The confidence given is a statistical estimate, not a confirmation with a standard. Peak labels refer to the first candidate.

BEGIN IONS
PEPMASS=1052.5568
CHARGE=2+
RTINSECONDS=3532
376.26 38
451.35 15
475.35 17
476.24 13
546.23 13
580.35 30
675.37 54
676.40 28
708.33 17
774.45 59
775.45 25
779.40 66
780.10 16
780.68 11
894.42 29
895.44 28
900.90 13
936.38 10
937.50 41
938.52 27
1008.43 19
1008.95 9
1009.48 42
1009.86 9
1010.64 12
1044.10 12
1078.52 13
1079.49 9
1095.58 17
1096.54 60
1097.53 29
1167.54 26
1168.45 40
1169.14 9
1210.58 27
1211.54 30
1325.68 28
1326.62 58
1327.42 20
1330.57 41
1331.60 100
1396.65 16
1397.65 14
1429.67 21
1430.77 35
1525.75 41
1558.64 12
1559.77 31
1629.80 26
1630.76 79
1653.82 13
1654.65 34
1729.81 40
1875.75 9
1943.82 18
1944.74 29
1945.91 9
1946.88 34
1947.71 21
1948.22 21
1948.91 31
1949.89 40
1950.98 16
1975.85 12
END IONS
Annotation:
| m/z | ion |
|---|---|
| 451.35 | y1 |
| 580.35 | y2 |
| 708.33 | y3 |
| 779.40 | y4 |
| 894.42 | y5 |
| 1009.48 | y6 |
| 1096.54 | y7 |
| 1167.54 | y8 |
| 1330.57 | y9 |
| 1429.67 | y10 |
| 1558.64 | y11 |
| 780.10 | y11(2+) |
| 1629.80 | y12 |
| 376.26 | b1 |
| 475.35 | b2 |
| 546.23 | b3 |
| 675.37 | b4 |
| 774.45 | b5 |
| 937.50 | b6 |
| 1008.43 | b7 |
| 1095.58 | b8 |
| 1210.58 | b9 |
| 1325.68 | b10 |
| 1396.65 | b11 |
| 1653.82 | b13 |
| 1078.52 | y7-H2O |
| 676.40 | b4+i |
| 775.45 | b5+i |
| 938.52 | b6+i |
| 1097.53 | y7+i |
| 1397.65 | b11+i |
Proposed sequence: (+304.21)-AVAEVYASDDAQEK(+304.21) [secure]
Molecular formula: C79[13C]14H148N18[15N]4O32
Mass error: +0.4 ppm
Share of listed intensity explained: 50%
Cleavages seen: 13 of 13
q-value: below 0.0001
Organism: Streptomyces formicae
Residues whose order the peaks leave open: none

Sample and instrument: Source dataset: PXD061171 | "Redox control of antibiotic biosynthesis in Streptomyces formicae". Source species: Streptomyces formicae. Sample details: material: whole-cell biomass; medium: SFM agar; time: 5 days growth. The peptides come from proteins digested with trypsin. Precursors were fragmented using CID; instrument: Orbitrap Eclipse. MS2 resolution: low (0.5 m/z tolerance).